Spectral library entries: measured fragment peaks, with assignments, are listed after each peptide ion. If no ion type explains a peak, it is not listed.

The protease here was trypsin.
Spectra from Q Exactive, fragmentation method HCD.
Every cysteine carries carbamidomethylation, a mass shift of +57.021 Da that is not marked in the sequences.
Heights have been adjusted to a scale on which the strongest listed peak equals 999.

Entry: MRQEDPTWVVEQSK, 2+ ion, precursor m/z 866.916
129.102=226 = y1-H2O
130.086=121 = y1-NH3
147.113=173 = y1
159.091=198 = immonium W
234.145=302 = y2
271.122=81 = b2-NH3
344.192=142 = y3-H2O
345.176=193 = y3-NH3
362.203=126 = y3
473.236=129 = y4-H2O
491.245=236 = y4
513.726=91 = b8-H2O(2+)
522.731=163 = b8(2+)
545.250=85 = b4
572.266=133 = b9(2+)
590.314=247 = y5
660.276=999 = b5
858.380=99 = b7
1044.455=191 = b8
1073.561=172 = y9
1115.530=114 = a9
1143.524=196 = b9
1242.592=133 = b10
1371.635=118 = b11
1372.640=120 = b11 13C
How sure: 90%

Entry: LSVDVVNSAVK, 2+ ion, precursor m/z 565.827
84.081=155 = immonium K-NH3
86.097=999 = immonium L/I
87.056=38 = immonium N
88.040=44 = immonium D
129.102=200 = y1-H2O
130.086=118 = y1-NH3
147.113=189 = y1
159.076=40 = int(SA)
159.113=115 = int(SV-CO)
169.097=56 = int(SV-H2O)
173.128=255 = a2
183.113=57 = b2-H2O
186.123=53 = int(VN-CO)
187.107=261 = int(SV)
201.123=256 = b2
202.082=48 = int(NS)
214.119=40 = int(VN)
215.102=98 = int(VD)
246.181=51 = y2
273.119=36 = int(NSA)
282.181=59 = b3-H2O
302.134=64 = int(SVD)
314.171=41 = int(VDV)
404.250=47 = y4
518.293=93 = y5
617.361=140 = y6
716.428=81 = y7
831.456=181 = y8
930.525=63 = y9
1017.557=44 = y10
How sure: 99%

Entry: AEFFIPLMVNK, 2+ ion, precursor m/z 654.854
102.055=157 = immonium E
104.053=51 = immonium M
120.081=999 = immonium F
129.102=215 = y1-H2O
130.086=107 = y1-NH3
147.113=172 = y1
173.092=255 = a2
183.149=91 = int(IP-CO)
201.087=468 = b2
211.144=235 = int(IP)
261.156=153 = y2
267.149=237 = int(FF-CO)
295.143=187 = int(FF)
342.184=229 = int(PLM)
348.155=261 = b3
360.223=106 = y3
441.252=104 = int(PLMV)
467.229=69 = a4
491.265=88 = y4
495.223=41 = b4
701.401=482 = y6
814.484=95 = y7
How sure: 99%

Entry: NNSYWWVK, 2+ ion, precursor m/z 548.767
84.081=572 = immonium K-NH3
87.056=691 = a1
129.102=657 = y1-H2O
130.086=561 = y1-NH3
136.076=999 = immonium Y
147.113=954 = y1
159.092=990 = immonium W
212.066=444 = b2-NH3
229.093=327 = b2
246.181=417 = y2
432.260=360 = y3
437.182=158 = int(SYW)
618.339=263 = y4
781.401=126 = y5
How sure: 99%

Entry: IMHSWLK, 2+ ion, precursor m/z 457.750
84.081=231 = immonium K-NH3
86.097=999 = immonium L/I
104.053=212 = immonium M
110.072=341 = immonium H
129.102=230 = y1-H2O
130.086=242 = y1-NH3
147.113=279 = y1
159.091=26 = immonium W
217.137=296 = a2
225.098=109 = int(HS)
241.111=22 = int(MH-CO)
260.197=69 = y2
269.107=81 = int(MH)
274.118=81 = int(SW)
326.681=49 = y5-H2O(2+)
335.687=247 = y5(2+)
356.138=38 = int(MHS)
382.190=32 = b3
401.206=65 = y6(2+)
411.177=69 = int(HSW)
446.276=57 = y3
524.261=46 = int(HSWL)
533.308=105 = y4
670.367=91 = y5
801.407=44 = y6
How sure: 99%